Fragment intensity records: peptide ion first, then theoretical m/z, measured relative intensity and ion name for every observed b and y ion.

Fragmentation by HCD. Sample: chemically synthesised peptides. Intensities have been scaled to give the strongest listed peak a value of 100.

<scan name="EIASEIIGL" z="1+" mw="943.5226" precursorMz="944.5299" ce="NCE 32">
<data>
<Peak mass_to_charge="132.102" h="1" label="y1"/>
<Peak mass_to_charge="189.123" h="3" label="y2"/>
<Peak mass_to_charge="243.134" h="42" label="b2"/>
<Peak mass_to_charge="302.207" h="10" label="y3"/>
<Peak mass_to_charge="314.171" h="28" label="b3"/>
<Peak mass_to_charge="401.203" h="56" label="b4"/>
<Peak mass_to_charge="415.292" h="1" label="y4"/>
<Peak mass_to_charge="530.246" h="100" label="b5"/>
<Peak mass_to_charge="643.330" h="46" label="b6"/>
<Peak mass_to_charge="756.414" h="4" label="b7"/>
<Peak mass_to_charge="813.435" h="2" label="b8"/>
</data>
</scan>

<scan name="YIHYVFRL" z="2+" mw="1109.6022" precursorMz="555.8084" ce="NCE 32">
<data>
<Peak mass_to_charge="277.155" h="2" label="b2"/>
<Peak mass_to_charge="288.203" h="1" label="y2"/>
<Peak mass_to_charge="414.214" h="23" label="b3"/>
<Peak mass_to_charge="417.735" h="100" label="y6^2"/>
<Peak mass_to_charge="435.271" h="7" label="y3"/>
<Peak mass_to_charge="474.277" h="6" label="y7^2"/>
<Peak mass_to_charge="490.261" h="1" label="b7^2"/>
<Peak mass_to_charge="534.340" h="31" label="y4"/>
<Peak mass_to_charge="577.277" h="2" label="b4"/>
<Peak mass_to_charge="697.403" h="79" label="y5"/>
<Peak mass_to_charge="834.462" h="47" label="y6"/>
<Peak mass_to_charge="947.546" h="2" label="y7"/>
</data>
</scan>

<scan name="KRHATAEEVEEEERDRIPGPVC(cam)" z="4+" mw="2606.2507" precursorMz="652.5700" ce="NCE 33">
<data>
<Peak mass_to_charge="179.048" h="100" label="y1"/>
<Peak mass_to_charge="211.635" h="7" label="b3^2"/>
<Peak mass_to_charge="247.153" h="22" label="b4^2"/>
<Peak mass_to_charge="278.117" h="3" label="y2"/>
<Peak mass_to_charge="285.203" h="9" label="b2"/>
<Peak mass_to_charge="297.677" h="31" label="b5^2"/>
<Peak mass_to_charge="333.196" h="34" label="b6^2"/>
<Peak mass_to_charge="375.170" h="8" label="y3"/>
<Peak mass_to_charge="397.717" h="45" label="b7^2"/>
<Peak mass_to_charge="422.262" h="9" label="b3"/>
<Peak mass_to_charge="432.191" h="4" label="y4"/>
<Peak mass_to_charge="462.238" h="52" label="b8^2"/>
<Peak mass_to_charge="493.299" h="13" label="b4"/>
<Peak mass_to_charge="511.773" h="17" label="b9^2"/>
<Peak mass_to_charge="529.244" h="34" label="y5"/>
<Peak mass_to_charge="535.282" h="13" label="y9^2"/>
<Peak mass_to_charge="594.347" h="10" label="b5"/>
<Peak mass_to_charge="599.803" h="38" label="y10^2"/>
<Peak mass_to_charge="640.815" h="3" label="b11^2"/>
<Peak mass_to_charge="642.328" h="6" label="y6"/>
<Peak mass_to_charge="655.984" h="7" label="b16^3"/>
<Peak mass_to_charge="664.325" h="17" label="y11^2"/>
<Peak mass_to_charge="665.384" h="12" label="b6"/>
<Peak mass_to_charge="705.336" h="5" label="b12^2"/>
<Peak mass_to_charge="728.846" h="32" label="y12^2"/>
<Peak mass_to_charge="729.339" h="21" label="y19^3"/>
<Peak mass_to_charge="745.037" h="28" label="b19^3"/>
<Peak mass_to_charge="775.026" h="2" label="y20^3"/>
<Peak mass_to_charge="777.388" h="7" label="b20^3"/>
<Peak mass_to_charge="793.367" h="76" label="y13^2"/>
<Peak mass_to_charge="798.429" h="11" label="y7"/>
<Peak mass_to_charge="810.410" h="17" label="b21^3"/>
<Peak mass_to_charge="827.059" h="4" label="y21^3"/>
<Peak mass_to_charge="842.902" h="76" label="y14^2"/>
<Peak mass_to_charge="907.423" h="57" label="y15^2"/>
<Peak mass_to_charge="913.456" h="2" label="y8"/>
<Peak mass_to_charge="923.469" h="10" label="b8"/>
<Peak mass_to_charge="971.944" h="44" label="y16^2"/>
<Peak mass_to_charge="1007.463" h="30" label="y17^2"/>
<Peak mass_to_charge="1057.987" h="9" label="y18^2"/>
<Peak mass_to_charge="1093.505" h="2" label="y19^2"/>
</data>
</scan>

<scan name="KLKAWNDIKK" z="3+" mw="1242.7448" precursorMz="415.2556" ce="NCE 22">
<data>
<Peak mass_to_charge="147.113" h="55" label="y1"/>
<Peak mass_to_charge="194.650" h="6" label="y3^2"/>
<Peak mass_to_charge="242.186" h="19" label="b2"/>
<Peak mass_to_charge="252.163" h="3" label="y4^2"/>
<Peak mass_to_charge="275.208" h="10" label="y2"/>
<Peak mass_to_charge="309.184" h="5" label="y5^2"/>
<Peak mass_to_charge="314.202" h="8" label="b5^2"/>
<Peak mass_to_charge="370.281" h="6" label="b3"/>
<Peak mass_to_charge="371.224" h="5" label="b6^2"/>
<Peak mass_to_charge="388.292" h="29" label="y3"/>
<Peak mass_to_charge="402.224" h="5" label="y6^2"/>
<Peak mass_to_charge="428.737" h="45" label="b7^2"/>
<Peak mass_to_charge="437.743" h="8" label="y7^2"/>
<Peak mass_to_charge="441.318" h="2" label="b4"/>
<Peak mass_to_charge="485.279" h="5" label="b8^2"/>
<Peak mass_to_charge="501.790" h="32" label="y8^2"/>
<Peak mass_to_charge="503.319" h="15" label="y4"/>
<Peak mass_to_charge="549.327" h="27" label="b9^2"/>
<Peak mass_to_charge="558.332" h="100" label="y9^2"/>
<Peak mass_to_charge="617.362" h="11" label="y5"/>
<Peak mass_to_charge="803.441" h="2" label="y6"/>
<Peak mass_to_charge="856.468" h="6" label="b7"/>
<Peak mass_to_charge="874.478" h="10" label="y7"/>
<Peak mass_to_charge="969.552" h="16" label="b8"/>
</data>
</scan>

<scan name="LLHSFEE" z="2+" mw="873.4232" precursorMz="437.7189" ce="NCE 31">
<data>
<Peak mass_to_charge="148.060" h="100" label="y1"/>
<Peak mass_to_charge="227.175" h="4" label="b2"/>
<Peak mass_to_charge="364.192" h="6" label="b6^2"/>
<Peak mass_to_charge="364.234" h="45" label="b3"/>
<Peak mass_to_charge="451.266" h="27" label="b4"/>
<Peak mass_to_charge="598.335" h="15" label="b5"/>
<Peak mass_to_charge="727.377" h="18" label="b6"/>
</data>
</scan>

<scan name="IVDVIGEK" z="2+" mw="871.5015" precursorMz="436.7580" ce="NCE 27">
<data>
<Peak mass_to_charge="147.113" h="2" label="y1"/>
<Peak mass_to_charge="213.160" h="17" label="b2"/>
<Peak mass_to_charge="276.155" h="2" label="y2"/>
<Peak mass_to_charge="328.187" h="6" label="b3"/>
<Peak mass_to_charge="333.177" h="14" label="y3"/>
<Peak mass_to_charge="427.255" h="1" label="b4"/>
<Peak mass_to_charge="446.261" h="12" label="y4"/>
<Peak mass_to_charge="545.329" h="9" label="y5"/>
<Peak mass_to_charge="660.356" h="100" label="y6"/>
<Peak mass_to_charge="759.425" h="40" label="y7"/>
</data>
</scan>